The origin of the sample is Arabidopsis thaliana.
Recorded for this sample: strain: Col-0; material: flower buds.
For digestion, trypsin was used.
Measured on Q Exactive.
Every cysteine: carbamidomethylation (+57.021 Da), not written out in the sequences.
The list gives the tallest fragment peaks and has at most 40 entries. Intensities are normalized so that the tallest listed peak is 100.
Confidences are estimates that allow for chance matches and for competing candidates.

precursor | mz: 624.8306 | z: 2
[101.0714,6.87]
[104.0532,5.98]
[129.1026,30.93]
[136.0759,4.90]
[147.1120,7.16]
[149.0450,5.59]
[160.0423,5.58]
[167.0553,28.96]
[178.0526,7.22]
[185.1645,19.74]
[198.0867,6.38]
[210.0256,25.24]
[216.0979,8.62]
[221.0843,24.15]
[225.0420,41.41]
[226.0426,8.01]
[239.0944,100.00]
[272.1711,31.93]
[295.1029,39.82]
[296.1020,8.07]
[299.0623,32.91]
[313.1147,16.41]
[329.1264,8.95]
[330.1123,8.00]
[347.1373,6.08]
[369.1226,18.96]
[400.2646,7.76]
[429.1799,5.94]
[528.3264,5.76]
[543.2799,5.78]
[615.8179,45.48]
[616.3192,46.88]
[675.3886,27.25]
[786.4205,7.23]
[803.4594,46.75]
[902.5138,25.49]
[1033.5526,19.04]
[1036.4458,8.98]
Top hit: QSMVQFQKPR (confident)
Modifications: none
Explained intensity: 42%
Backbone bonds with an ion: 7 of 9
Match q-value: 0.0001
Source protein: Regulator of nonsense transcripts 1 homolog (UPF1, Q9FJR0)
Position in protein: 928-937
Measured neutral mass: 1247.647 Da
Annotation:
[101.0714,6.87] [a1]
[104.0532,5.98] [immonium M]
[129.1026,30.93] [?]
[136.0759,4.90] [?]
[147.1120,7.16] [?]
[149.0450,5.59] [?]
[160.0423,5.58] [?]
[167.0553,28.96] [?]
[178.0526,7.22] [?]
[185.1645,19.74] [?]
[198.0867,6.38] [b2-H2O]
[210.0256,25.24] [?]
[216.0979,8.62] [b2]
[221.0843,24.15] [?]
[225.0420,41.41] [?]
[226.0426,8.01] [?]
[239.0944,100.00] [?]
[272.1711,31.93] [y2]
[295.1029,39.82] [?]
[296.1020,8.07] [?]
[299.0623,32.91] [?]
[313.1147,16.41] [?]
[329.1264,8.95] [b3-H2O]
[330.1123,8.00] [b3-NH3]
[347.1373,6.08] [b3]
[369.1226,18.96] [?]
[400.2646,7.76] [y3]
[429.1799,5.94] [b4-NH3]
[528.3264,5.76] [y4]
[543.2799,5.78] [?]
[615.8179,45.48] [parent-H2O++]
[616.3192,46.88] [parent-NH3++]
[675.3886,27.25] [y5]
[786.4205,7.23] [y6-NH3]
[803.4594,46.75] [y6]
[902.5138,25.49] [y7]
[1033.5526,19.04] [y8]
[1036.4458,8.98] [?]